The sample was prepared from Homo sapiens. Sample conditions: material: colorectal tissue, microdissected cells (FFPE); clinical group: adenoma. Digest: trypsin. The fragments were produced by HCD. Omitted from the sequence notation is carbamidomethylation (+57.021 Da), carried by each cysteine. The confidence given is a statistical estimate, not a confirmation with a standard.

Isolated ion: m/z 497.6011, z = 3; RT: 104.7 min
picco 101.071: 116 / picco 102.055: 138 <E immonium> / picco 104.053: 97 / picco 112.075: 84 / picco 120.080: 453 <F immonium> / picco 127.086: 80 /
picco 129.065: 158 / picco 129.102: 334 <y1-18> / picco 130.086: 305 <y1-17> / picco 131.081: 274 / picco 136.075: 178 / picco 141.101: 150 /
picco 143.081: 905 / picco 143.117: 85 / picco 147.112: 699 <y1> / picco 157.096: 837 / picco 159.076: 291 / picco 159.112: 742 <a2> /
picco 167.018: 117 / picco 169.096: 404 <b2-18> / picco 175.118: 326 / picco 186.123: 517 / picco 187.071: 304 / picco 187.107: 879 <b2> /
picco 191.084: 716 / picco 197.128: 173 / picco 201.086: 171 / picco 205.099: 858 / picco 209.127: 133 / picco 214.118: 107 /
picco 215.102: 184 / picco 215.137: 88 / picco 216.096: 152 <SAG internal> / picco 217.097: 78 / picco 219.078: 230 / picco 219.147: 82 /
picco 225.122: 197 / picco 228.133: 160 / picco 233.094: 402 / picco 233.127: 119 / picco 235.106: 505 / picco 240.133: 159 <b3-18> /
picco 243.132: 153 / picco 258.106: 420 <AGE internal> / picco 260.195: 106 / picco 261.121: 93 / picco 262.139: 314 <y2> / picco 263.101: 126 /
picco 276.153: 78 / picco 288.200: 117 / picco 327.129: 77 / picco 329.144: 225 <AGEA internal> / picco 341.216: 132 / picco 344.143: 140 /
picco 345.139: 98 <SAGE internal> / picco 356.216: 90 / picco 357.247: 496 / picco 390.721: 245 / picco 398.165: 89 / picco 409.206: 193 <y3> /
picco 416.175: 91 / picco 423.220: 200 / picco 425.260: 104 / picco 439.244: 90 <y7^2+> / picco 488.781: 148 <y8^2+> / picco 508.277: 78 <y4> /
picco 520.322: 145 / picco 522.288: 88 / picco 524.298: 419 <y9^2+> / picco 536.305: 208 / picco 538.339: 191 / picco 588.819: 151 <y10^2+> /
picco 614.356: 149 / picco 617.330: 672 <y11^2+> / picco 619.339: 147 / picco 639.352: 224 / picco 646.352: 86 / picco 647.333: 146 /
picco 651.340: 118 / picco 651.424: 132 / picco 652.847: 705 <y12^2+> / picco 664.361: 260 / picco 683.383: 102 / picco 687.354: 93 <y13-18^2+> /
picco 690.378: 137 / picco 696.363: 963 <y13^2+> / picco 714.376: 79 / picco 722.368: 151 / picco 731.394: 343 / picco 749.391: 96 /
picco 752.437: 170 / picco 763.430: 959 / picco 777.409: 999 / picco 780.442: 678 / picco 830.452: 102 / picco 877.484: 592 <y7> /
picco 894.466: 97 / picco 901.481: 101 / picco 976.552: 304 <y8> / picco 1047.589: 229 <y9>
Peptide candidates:
1. VSAGEAVVNRVFDK, probability 99%
Modifications: none
Elemental formula: C65H107N19O21
Error: -5.0 ppm
Share of listed intensity explained: 37%
Source protein: Proteasome subunit beta type-9 (PSMB9, P28065)
Protein positions: 40-53
Taxon: Homo sapiens
Neutral mass: 1489.781 Da
Order taken from the database: V8-R10